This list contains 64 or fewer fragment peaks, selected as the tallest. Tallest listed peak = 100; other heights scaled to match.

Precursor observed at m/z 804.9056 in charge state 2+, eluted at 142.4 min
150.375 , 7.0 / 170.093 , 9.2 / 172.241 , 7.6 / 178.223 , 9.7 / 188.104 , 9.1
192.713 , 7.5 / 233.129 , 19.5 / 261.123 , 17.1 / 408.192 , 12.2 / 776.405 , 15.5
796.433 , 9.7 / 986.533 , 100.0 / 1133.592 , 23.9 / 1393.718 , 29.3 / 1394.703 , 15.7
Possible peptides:
1) QSPYFPLLEDLMR (strong, 90%)
Modified residues: none | Formula: C74H113N17O21S | Calculated mass: 1607.8018 Da | Mass error: -3.2 ppm | Cleavages seen: 4 of 12 | Protein match: Calmodulin-regulated spectrin-associated protein 1 (CAMSAP1, Q5T5Y3) | Location: 234-246 | Protein's organism: Homo sapiens | Residues whose order the peaks leave open: Q1-S2, P3-Y4, P6-L7, L8-R13
Fragment matches: 188.104 a2, 233.129 internal PY-CO, 261.123 internal PY, 408.192 internal PYF, 776.405 y6, 986.533 y8, 1133.592 y9, 1393.718 y11

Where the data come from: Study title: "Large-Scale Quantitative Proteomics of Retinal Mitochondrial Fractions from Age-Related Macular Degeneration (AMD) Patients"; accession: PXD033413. Sample: Homo sapiens. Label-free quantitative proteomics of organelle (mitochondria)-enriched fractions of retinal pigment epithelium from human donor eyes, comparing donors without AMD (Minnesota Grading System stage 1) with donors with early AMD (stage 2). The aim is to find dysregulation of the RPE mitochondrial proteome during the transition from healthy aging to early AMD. Recorded for this sample: material: retinal pigment epithelium, organelle-enriched fraction; clinical group: early AMD (Minnesota Grading System stage 2). The protease here was trypsin. Mass spectrometer used: Orbitrap Fusion Lumos.